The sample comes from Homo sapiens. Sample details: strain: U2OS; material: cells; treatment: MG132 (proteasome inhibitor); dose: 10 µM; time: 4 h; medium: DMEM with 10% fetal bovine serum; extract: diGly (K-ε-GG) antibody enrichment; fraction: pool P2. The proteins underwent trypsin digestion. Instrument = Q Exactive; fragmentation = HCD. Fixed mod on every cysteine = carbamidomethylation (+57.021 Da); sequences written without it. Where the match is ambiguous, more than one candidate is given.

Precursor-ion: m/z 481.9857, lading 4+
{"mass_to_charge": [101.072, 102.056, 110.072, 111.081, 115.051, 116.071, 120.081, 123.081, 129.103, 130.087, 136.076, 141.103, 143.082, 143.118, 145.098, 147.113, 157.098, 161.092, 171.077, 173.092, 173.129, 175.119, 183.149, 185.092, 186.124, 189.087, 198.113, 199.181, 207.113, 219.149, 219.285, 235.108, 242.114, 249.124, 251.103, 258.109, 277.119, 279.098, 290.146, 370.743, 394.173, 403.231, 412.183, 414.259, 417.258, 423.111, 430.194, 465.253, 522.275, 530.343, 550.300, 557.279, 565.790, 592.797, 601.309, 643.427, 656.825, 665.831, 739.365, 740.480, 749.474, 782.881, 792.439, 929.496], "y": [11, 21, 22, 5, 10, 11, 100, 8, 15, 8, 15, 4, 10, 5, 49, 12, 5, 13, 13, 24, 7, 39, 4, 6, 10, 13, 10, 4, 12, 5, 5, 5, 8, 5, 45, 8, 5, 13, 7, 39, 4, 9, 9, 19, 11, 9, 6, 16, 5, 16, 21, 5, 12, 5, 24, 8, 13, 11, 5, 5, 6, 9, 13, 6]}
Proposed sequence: TASTSFEASNHK[GG]FLDR
Match confidence: confident, 99%
PTMs: a diglycine remnant of ubiquitin on K12
Elemental formula: C82H125N25O29
Precursor mass error: +3.2 ppm
Intensity explained: 58%
Bonds covered: 13 of 15
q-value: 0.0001
Protein match: U6 snRNA (guanine-N(2))-methyltransferase THUMPD2 (THUMPD2, Q9BTF0)
Annotated peaks: 120.081 -> Imm-F, 145.098 -> a2, 175.119 -> y1, 601.309 -> y9++, 173.092 -> b2, 110.072 -> Imm-H, 102.056 -> Imm-E, 550.300 -> y4, 465.253 -> y6++, 656.825 -> y10-H2O++, 189.087 -> internal ST, 171.077 -> internal ST-H2O, 792.439 -> y5, 161.092 -> internal ST-CO, 565.790 -> y8++, 207.113 -> internal SF-CO, 665.831 -> y10++, 403.231 -> y3, 782.881 -> y12++, 242.114 -> b3-H2O, 290.146 -> y2, 929.496 -> y6, 430.194 -> b5-H2O, 277.119 -> internal FE, 522.275 -> y7++, 235.108 -> internal SF, 592.797 -> y9-NH3++, 557.279 -> y8-NH3++, 739.365 -> y11++, 249.124 -> internal FE-CO